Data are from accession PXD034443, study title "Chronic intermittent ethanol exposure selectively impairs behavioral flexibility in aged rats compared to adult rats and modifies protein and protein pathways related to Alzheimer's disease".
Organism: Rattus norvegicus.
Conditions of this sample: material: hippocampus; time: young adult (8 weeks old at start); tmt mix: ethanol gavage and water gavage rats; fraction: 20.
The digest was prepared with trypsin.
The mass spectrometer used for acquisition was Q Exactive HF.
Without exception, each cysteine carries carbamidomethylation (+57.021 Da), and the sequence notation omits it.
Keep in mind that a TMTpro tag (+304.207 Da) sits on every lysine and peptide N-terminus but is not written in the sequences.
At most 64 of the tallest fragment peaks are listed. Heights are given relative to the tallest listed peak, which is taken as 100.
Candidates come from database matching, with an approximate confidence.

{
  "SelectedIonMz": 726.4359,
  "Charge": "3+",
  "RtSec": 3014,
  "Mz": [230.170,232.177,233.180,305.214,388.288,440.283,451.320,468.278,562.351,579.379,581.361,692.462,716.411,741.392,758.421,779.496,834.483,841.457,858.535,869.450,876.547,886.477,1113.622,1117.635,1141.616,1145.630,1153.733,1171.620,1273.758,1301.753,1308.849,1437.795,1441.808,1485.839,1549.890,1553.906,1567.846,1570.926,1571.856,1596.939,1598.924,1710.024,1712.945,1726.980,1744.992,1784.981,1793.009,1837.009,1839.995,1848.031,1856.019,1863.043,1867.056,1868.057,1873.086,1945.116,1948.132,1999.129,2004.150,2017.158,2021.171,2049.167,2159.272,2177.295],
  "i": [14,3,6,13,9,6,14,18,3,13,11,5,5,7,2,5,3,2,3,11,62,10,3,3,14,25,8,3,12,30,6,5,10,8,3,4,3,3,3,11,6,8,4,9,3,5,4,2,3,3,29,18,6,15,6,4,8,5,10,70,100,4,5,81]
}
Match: YICQKPSIQK [0.99]
PTMs: only the fixed ones
Formula: C80[13C]21H168N18[15N]6O25S
Monoisotopic mass: 2176.2860 Da
Precursor mass error: -0.1 ppm
Explained intensity: 45%
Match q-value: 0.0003
Marked peaks: 2177.295: precursor, 876.547: y5, 1301.753: b5, 468.278: b1, 451.320: y1, 305.214: whole tag, 579.379: y2, 1273.758: a5, 581.361: b2, 869.450: b4, 1596.939: y8, 1726.980: b9, 1485.839: b7, 1710.024: y9, 741.392: b3, 1308.849: y6, 1598.924: b8, 440.283: a1, 692.462: y3, 779.496: y4, 1570.926: a8, 858.535: y5-H2O, 562.351: y2-NH3, 834.483: ICQK internal, 841.457: a4